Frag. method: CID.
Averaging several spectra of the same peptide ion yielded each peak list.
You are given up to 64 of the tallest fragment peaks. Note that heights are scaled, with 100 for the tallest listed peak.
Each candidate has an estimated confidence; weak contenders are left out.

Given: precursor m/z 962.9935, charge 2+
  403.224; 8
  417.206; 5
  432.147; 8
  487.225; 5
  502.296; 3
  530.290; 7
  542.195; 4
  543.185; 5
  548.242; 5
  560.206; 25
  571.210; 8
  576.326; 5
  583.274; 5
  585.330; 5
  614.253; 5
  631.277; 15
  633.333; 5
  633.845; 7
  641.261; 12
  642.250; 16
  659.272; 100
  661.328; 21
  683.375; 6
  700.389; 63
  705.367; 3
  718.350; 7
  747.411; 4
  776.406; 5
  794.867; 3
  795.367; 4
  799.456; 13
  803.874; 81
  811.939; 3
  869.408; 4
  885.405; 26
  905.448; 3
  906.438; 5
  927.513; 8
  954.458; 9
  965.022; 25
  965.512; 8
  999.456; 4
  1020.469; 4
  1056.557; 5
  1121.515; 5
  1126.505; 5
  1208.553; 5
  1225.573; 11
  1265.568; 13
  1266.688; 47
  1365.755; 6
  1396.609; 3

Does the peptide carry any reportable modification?
Negative.

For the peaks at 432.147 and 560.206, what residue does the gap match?
The match is glutamine (Q): gap 128.059, residue mass 128.059.

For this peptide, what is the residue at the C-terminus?
Lysine, K.

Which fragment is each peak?
| m/z | ion |
|---|---|
| 403.224 | y3 +QQK |
| 700.389 | y6 +PSI |
| 799.456 | y7 +V |
| 927.513 | y8 +Q |
| 1056.557 | y9 +E |
| 1266.688 | y11 +PL |
| 633.845 | y11++ |
| 1365.755 | y12 +V |
| 683.375 | y12++ |
| 747.411 | y13++ +Q |
| 432.147 | b5 |
| 560.206 | b6 +Q |
| 659.272 | b7 +V |
| 869.408 | b9 +PL |
| 1126.505 | b11 +EQ |
| 1225.573 | b12 +V |
| 542.195 | b6-H2O |
| 543.185 | b6-NH3 |
| 641.261 | b7-H2O |
| 642.250 | b7-NH3 |
| 1208.553 | b12-NH3 |
| 631.277 | a7 |

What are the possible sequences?
1. GDMGAQVPLEQVPSIQQK (0.99)

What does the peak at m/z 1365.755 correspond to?
m/z 1365.755 corresponds to y12, i.e. the last 12 residues (VPLEQVPSIQQK), charge 1+.

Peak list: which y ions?
y3, y6, y7, y8, y9, y11, y12 and y13.

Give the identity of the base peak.
m/z 659.272 is labelled b7, which refers to the first 7 residues (GDMGAQV), charge 1+.